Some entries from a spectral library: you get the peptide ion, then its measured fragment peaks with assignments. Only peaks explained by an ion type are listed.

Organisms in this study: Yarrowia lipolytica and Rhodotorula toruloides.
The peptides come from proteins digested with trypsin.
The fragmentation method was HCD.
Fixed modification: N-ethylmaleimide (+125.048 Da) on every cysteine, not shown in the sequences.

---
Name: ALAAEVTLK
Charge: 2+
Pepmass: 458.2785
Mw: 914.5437
x: [129.101, 130.085, 147.112, 157.132, 185.127, 256.165, 260.196, 327.202, 361.244, 460.312, 589.354, 660.391, 731.428]
abundance: [0.197, 0.108, 0.231, 0.729, 0.314, 0.106, 0.266, 0.104, 0.096, 0.063, 0.126, 0.279, 1.000]
annotation: ["y1-H2O", "y1-NH3", "y1", "a2", "b2", "b3", "y2", "b4", "y3", "y4", "y5", "y6", "y7"]
Conf.: confident

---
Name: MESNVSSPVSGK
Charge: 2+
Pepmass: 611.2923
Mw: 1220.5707
x: [129.102, 147.112, 186.124, 202.082, 204.134, 233.095, 261.090, 291.166, 301.151, 330.112, 348.123, 430.193, 444.155, 445.139, 462.166, 487.288, 533.239, 544.209, 561.234, 574.319, 602.288, 602.781, 643.341, 661.352, 760.420, 874.462, 943.482, 944.468, 961.493, 1072.526, 1073.506, 1090.535]
abundance: [0.029, 0.026, 0.028, 0.094, 0.066, 0.421, 0.450, 0.229, 0.048, 0.027, 0.084, 0.044, 0.064, 0.048, 0.078, 0.326, 0.064, 0.044, 0.124, 0.228, 0.091, 0.041, 0.045, 1.000, 0.259, 0.178, 0.038, 0.070, 0.906, 0.047, 0.027, 0.154]
annotation: ["y1-H2O", "y1", "y2-H2O", "int. SN", "y2", "a2", "b2", "y3", "int. SNV", "b3-H2O", "b3", "int. ESNV", "b4-H2O", "b4-NH3", "b4", "y5", "a5", "b5-NH3", "b5", "y6", "p-H2O^2", "p-NH3^2", "y7-H2O", "y7", "y8", "y9", "y10-H2O", "y10-NH3", "y10", "y11-H2O", "y11-NH3", "y11"]
Conf.: confident

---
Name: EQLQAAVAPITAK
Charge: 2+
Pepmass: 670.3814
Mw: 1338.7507
x: [218.149, 240.097, 241.081, 242.149, 258.108, 312.191, 313.187, 319.197, 353.182, 370.208, 371.192, 383.228, 476.285, 481.240, 485.289, 499.251, 529.334, 541.831, 552.277, 570.287, 600.371, 623.314, 641.326, 699.439, 722.383, 770.476, 841.512, 952.543, 969.570, 1082.654]
abundance: [0.033, 0.337, 0.061, 0.235, 0.393, 0.029, 0.062, 0.132, 0.321, 0.102, 0.116, 0.034, 0.101, 0.174, 0.031, 0.051, 0.467, 0.029, 0.263, 0.063, 0.527, 0.106, 0.040, 0.460, 0.032, 0.741, 1.000, 0.191, 0.505, 0.411]
annotation: ["y2", "b2-H2O", "b2-NH3", "int. QL", "b2", "int. PIT", "int. LQA", "y3", "b3-H2O", "int. QLQ", "b3", "int. APIT", "y10-H2O^2", "b4-H2O", "y10^2", "b4", "y5", "y11^2", "b5-H2O", "b5", "y6", "b6-H2O", "b6", "y7", "b7-H2O", "y8", "y9", "y10-NH3", "y10", "y11"]
Conf.: confident

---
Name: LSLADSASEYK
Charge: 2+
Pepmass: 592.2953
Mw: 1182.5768
x: [129.102, 130.086, 147.112, 157.133, 173.128, 183.113, 185.128, 201.123, 272.161, 296.197, 300.156, 310.176, 314.208, 357.250, 385.245, 439.218, 492.237, 526.250, 535.756, 583.290, 597.290, 684.320, 799.346, 852.371, 870.384, 983.467, 1052.488, 1070.498]
abundance: [0.042, 0.024, 0.041, 0.085, 0.309, 0.040, 0.086, 0.346, 0.052, 0.326, 0.041, 0.137, 0.056, 0.028, 0.039, 0.034, 0.103, 0.096, 0.027, 0.045, 0.087, 0.263, 0.762, 0.037, 1.000, 0.642, 0.068, 0.562]
annotation: ["y1-H2O", "y1-NH3", "y1", "int. LA-CO", "a2", "b2-H2O", "int. LA", "b2", "int. SLA", "b3-H2O", "int. LAD", "y2", "b3", "a4", "b4", "y3", "y9^2", "y4", "y10^2", "p-H2O^2", "y5", "y6", "y7", "y8-H2O", "y8", "y9", "y10-H2O", "y10"]
Conf.: confident

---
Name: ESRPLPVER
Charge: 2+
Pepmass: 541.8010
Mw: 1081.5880
x: [175.118, 287.134, 340.690, 355.711, 373.182, 425.250, 477.280, 483.258, 500.283, 532.796, 533.290, 583.321, 710.421, 751.445, 779.440, 880.490, 908.486]
abundance: [0.368, 0.040, 0.032, 0.053, 0.185, 0.034, 1.000, 0.044, 0.142, 0.940, 0.310, 0.081, 0.440, 0.037, 0.109, 0.046, 0.320]
annotation: ["y1", "y2-NH3", "b6^2", "y6^2", "b3", "y7-NH3^2", "y8^2", "y4-NH3", "y4", "p-H2O^2", "p-NH3^2", "b5", "y6", "a7", "b7", "a8", "b8"]
Conf.: confident